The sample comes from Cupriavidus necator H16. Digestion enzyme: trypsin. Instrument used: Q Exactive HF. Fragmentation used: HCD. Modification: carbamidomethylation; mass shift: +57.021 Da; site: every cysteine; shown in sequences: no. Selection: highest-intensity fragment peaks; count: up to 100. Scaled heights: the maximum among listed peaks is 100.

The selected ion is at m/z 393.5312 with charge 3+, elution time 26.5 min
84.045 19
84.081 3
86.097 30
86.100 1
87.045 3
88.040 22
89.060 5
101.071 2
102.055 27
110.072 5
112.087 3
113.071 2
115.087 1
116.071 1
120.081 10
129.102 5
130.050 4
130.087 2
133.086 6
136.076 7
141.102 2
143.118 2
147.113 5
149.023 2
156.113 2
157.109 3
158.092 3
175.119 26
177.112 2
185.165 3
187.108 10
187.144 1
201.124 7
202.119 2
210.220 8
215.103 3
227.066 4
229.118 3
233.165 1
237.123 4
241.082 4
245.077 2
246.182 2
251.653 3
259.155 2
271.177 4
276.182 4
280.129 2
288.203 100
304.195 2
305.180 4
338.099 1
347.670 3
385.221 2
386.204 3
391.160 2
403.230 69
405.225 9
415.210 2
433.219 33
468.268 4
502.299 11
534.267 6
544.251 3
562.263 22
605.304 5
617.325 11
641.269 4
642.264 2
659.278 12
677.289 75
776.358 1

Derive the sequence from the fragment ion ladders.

The precursor ion at m/z 393.5312 carries charge 3+, so its neutral mass is 1177.572 Da.

With water plus a proton (19.018) as the starting point, the y ladder from the C-terminus reads:
y1 175.119: +156.101 = R
y2 288.203: +113.084 = L/I
y3 403.230: +115.027 = D
y4 502.299: +99.069 = V
y5 617.325: +115.026 = D
Delta mass, final y ion to intact peptide (MH+): 561.25 = a gap (residues unknown)

b series, read from the N-terminus, beginning at a proton (1.007):
b ion 433.219: +432.212 = a gap (residues unknown)
b ion 562.263: +129.044 = E
b ion 677.289: +115.026 = D
b ion 776.358: +99.069 = V
Gap from the last b ion to MH+ - H2O: 384.21 = a gap (residues unknown)

Combined: (432.212 Da)EDVDLR. These steps give only the mass of each gap. Leu and Ile weigh the same, so both are written L.

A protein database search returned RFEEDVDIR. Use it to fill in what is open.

Gap 432.212 -> RFE (432.212)
Peptide mass: 1177.573 Da (calculated).

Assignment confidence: 0.99
Peak labels:
imm(E-H2O) 84.045
imm(L/I) 86.097
imm(D) 88.040
imm(E) 102.055
imm(R-NH3) 112.087
imm(F) 120.081
y1-H2O 157.109
y1-NH3 158.092
y1 175.119
int. DV-CO 187.108
int. DI-CO 201.124
y3++ 202.119
int. DV 215.103
int. ED-H2O 227.066
int. DI 229.118
int. ED 245.077
y4++ 251.653
y2-NH3 271.177
a2 276.182
y2 288.203
y3-H2O 385.221
y3-NH3 386.204
y3 403.230
a3 405.225
b3-H2O 415.210
b3 433.219
y4 502.299
a4 534.267
b4-H2O 544.251
b4 562.263
y5 617.325
b5-H2O 659.278
b5 677.289
b6 776.358